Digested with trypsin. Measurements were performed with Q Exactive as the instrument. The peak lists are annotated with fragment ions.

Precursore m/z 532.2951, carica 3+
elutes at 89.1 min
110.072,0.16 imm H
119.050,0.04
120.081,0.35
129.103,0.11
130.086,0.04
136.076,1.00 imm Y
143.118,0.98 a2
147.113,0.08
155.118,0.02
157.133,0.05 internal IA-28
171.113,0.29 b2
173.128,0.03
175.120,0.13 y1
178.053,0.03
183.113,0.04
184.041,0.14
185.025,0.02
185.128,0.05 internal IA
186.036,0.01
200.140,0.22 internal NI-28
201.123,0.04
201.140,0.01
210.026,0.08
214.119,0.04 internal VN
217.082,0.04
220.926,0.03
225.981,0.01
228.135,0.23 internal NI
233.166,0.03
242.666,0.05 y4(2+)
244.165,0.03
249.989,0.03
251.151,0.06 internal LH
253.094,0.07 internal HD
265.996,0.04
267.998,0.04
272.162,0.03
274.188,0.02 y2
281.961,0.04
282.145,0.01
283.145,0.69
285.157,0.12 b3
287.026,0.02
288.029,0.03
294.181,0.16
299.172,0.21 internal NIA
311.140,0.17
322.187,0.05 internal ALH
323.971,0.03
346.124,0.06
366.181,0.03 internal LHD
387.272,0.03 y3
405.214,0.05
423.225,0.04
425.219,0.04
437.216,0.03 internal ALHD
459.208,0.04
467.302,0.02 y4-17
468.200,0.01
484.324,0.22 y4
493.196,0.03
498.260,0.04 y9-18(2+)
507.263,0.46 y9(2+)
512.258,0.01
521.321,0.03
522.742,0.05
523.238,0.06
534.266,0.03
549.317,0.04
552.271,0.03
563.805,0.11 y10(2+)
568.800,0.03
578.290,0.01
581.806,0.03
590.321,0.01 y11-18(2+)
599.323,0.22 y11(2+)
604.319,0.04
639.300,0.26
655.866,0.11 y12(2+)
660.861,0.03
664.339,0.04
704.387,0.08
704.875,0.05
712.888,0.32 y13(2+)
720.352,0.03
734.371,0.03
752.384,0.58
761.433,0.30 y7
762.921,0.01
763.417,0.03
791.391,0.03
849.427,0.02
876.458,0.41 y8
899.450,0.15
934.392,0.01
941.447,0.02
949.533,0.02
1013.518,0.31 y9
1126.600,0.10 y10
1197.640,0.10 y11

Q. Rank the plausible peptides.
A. {"AVNIALHDGGYPLVR": 0.99}

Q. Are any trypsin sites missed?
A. No missed sites.